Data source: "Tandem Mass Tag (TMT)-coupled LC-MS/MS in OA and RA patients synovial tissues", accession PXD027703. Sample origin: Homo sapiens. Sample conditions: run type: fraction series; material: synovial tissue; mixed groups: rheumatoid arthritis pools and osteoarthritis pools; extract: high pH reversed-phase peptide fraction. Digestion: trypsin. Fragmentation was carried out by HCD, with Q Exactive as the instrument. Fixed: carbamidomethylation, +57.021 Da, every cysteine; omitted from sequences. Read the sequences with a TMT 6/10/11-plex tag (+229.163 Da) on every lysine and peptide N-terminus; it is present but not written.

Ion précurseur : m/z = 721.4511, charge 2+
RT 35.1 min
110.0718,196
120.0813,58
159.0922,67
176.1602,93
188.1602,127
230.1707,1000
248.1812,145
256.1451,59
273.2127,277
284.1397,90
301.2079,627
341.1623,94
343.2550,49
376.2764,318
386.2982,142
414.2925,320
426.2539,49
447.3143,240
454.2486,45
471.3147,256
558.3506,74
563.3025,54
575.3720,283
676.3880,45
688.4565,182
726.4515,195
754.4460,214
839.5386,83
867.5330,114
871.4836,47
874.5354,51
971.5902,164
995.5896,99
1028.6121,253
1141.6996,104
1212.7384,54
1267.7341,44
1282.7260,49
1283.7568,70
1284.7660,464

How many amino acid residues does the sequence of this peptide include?
It contains 9 residues.

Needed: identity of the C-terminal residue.
Lysine (K)

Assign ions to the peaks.
y1 (376.2764), y2 (447.3143), y3 (575.3720), y4 (688.4565), y5 (874.5354), y6 (971.5902), y7 (1028.6121), y8 (1141.6996), b1 (301.2079), b2 (414.2925), b3 (471.3147), b5 (754.4460), b6 (867.5330), b7 (995.5896), y3-NH3 (558.3506), a1 (273.2127), a2 (386.2982), a5 (726.4515), a6 (839.5386), internal PW-CO (256.1451), internal PW (284.1397), internal GPW (341.1623), internal IGPW (454.2486), imm. W (159.0922), intact tag (230.1707)

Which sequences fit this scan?
AIGPWIQAK (prob. 99%)

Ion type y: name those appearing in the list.
y1, y2, y3, y4, y5, y6, y7 and y8.

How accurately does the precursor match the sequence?
Against the calculated m/z of 721.4502, the error is +1.2 ppm.

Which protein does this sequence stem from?
Alpha-actinin-3 (ACTN3, Q08043), residues 655 to 663.